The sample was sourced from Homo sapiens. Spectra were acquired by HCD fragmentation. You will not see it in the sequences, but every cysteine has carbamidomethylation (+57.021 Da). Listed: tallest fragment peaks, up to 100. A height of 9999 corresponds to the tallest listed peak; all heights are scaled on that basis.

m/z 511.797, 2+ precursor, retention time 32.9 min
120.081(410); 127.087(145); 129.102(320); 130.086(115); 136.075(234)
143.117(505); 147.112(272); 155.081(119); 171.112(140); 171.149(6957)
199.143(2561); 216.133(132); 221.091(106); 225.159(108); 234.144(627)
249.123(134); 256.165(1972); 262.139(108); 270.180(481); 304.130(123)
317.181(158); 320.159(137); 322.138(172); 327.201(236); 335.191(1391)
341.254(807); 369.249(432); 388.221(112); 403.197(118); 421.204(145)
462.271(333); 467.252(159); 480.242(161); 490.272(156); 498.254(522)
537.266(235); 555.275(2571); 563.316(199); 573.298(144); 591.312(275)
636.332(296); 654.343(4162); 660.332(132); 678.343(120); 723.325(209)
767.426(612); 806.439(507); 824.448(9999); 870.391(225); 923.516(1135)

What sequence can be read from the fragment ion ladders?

The precursor's neutral mass is 1021.579 Da, given m/z 511.797 and charge 2+.

y ladder as read from the C-terminus, with water plus a proton (19.018) as the base:
y1 147.112: +128.094 = K
y2 234.144: +87.032 = S
y3 335.191: +101.047 = T
y4 498.254: +163.063 = Y
y5 555.275: +57.021 = G
y6 654.343: +99.068 = V
y7 767.426: +113.083 = L/I
y8 824.448: +57.022 = G
y9 923.516: +99.068 = V
Mass difference, last y ion to MH+: 99.07 = V

b ladder (N-terminus first), start = proton (1.007):
b2 199.143: +198.136 = a mass that would fit V + V
b3 256.165: +57.022 = G
b4 369.249: +113.084 = L/I

VVGIVGYTSK is the matched peptide, and its calculated mass is 1021.581 Da. Note that the steps do not separate L from I.

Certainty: 99%
Peak labels: 129.102 = y1-18, 130.086 = y1-17, 136.075 = imm. Y, 143.117 = GI-28 internal, 147.112 = y1, 171.112 = GI internal, 171.149 = a2, 199.143 = b2, 216.133 = y2-18, 221.091 = GY internal, 234.144 = y2, 256.165 = b3, 270.180 = VGI internal, 304.130 = GYT-18 internal, 317.181 = y3-18, 320.159 = VGY internal, 322.138 = GYT internal, 327.201 = GIVG internal, 335.191 = y3, 341.254 = a4, 369.249 = b4, 421.204 = VGYT internal, 480.242 = y4-18, 498.254 = y4, 537.266 = y5-18, 555.275 = y5, 636.332 = y6-18, 654.343 = y6, 767.426 = y7, 806.439 = y8-18, 824.448 = y8, 923.516 = y9